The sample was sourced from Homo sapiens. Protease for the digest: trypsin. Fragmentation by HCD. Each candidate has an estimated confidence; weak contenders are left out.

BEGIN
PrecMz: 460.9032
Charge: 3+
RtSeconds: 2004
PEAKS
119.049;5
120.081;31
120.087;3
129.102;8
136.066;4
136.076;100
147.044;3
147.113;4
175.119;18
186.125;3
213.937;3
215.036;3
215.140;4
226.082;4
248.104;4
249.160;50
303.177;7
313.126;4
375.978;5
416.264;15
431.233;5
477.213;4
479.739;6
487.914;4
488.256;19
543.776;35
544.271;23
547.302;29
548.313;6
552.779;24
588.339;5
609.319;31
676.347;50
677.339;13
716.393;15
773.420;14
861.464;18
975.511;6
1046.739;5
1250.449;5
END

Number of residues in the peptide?
The peptide is 11 residues long.

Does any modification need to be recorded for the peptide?
No, none to report.

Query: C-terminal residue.
Arginine, R.

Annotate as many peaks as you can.
175.119 = y1 +R, 303.177 = y2 +Q, 416.264 = y3 +L, 547.302 = y4 +M, 676.347 = y5 +E, 861.464 = y7 +GK, 431.233 = y7^2, 975.511 = y8 +N, 488.256 = y8^2, 552.779 = y9^2 +E, 609.319 = y10^2 +L, 479.739 = y8-NH3^2, 543.776 = y9-H2O^2, 544.271 = y9-NH3^2, 249.160 = a2, 186.125 = int(GK), 136.076 = imm(Y)

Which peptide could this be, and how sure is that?
YLENGKEMLQR
Chance of being right: 0.99

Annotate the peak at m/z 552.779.
m/z 552.779 = y9^2; the last 9 residues (ENGKEMLQR), charge 2+.

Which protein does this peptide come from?
HLA class I histocompatibility antigen, alpha chain G (HLA-G, P17693), residues 195 to 205.

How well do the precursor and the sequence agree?
m/z (calc) = 460.9029; error = +0.7 ppm.

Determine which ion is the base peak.
That's imm(Y) at m/z 136.076, in other words the immonium ion of tyrosine.